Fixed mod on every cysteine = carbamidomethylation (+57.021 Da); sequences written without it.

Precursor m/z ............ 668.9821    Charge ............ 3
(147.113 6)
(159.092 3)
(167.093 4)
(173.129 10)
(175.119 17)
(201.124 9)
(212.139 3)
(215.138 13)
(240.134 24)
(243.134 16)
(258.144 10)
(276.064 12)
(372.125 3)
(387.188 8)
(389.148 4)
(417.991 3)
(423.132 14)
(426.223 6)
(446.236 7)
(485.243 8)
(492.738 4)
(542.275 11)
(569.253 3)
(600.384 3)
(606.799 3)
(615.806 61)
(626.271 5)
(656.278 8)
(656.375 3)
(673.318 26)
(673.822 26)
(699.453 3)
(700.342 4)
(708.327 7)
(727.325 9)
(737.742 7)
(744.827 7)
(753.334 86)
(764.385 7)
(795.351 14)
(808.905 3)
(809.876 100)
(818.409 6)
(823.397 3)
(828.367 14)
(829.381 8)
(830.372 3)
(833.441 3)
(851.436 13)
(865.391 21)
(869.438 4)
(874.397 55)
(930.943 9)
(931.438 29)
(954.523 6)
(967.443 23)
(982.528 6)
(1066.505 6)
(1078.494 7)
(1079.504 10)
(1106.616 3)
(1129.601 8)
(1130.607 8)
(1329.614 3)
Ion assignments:
- y1, 175.119
- y8²⁺, 492.738
- y9²⁺, 542.275
- y10²⁺, 615.806
- y11²⁺, 673.318
- y12²⁺, 753.334
- y13²⁺, 809.876
- y14²⁺, 874.397
- y15²⁺, 930.943
- b3, 258.144
- b4, 387.188
- y5-NH3, 708.327
- y6-NH3, 795.351
- y8-NH3, 967.443
- y9-NH3, 1066.505
- y10-H2O²⁺, 606.799
- y12-NH3²⁺, 744.827
- y14-H2O²⁺, 865.391
- b3-H2O, 240.134
- int. SL-CO, 173.129
- int. SL, 201.124
- int. LE-CO, 215.138
- int. LE, 243.134
- int. CD, 276.064
- int. LCD, 389.148
- int. CDF, 423.132
- y11²⁺ 13C, 673.822
Best match: GSLELCDFVTASSFCRR
Certainty: 99%
Lower-ranked matches: nothing close
Modifications: only the fixed ones
Molecular formula: C84H133N25O28S2
Monoisotopic mass: 2003.9193 Da
Mass error: +2.6 ppm
Intensity explained: 72%
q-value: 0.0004
Organism: Homo sapiens
Stretches of unproven order: G1-S2, T10-R16

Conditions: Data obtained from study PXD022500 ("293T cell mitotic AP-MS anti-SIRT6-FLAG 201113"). The origin of the sample is Homo sapiens. Sample details: strain: HEK293T; material: cells; treatment: paclitaxel (mitotic arrest); time: mitosis; medium: DMEM with 10% fetal bovine serum; extract: anti-FLAG immunoprecipitation, in-gel digest. The digestion used trypsin. Acquisition: HCD on Q Exactive HF.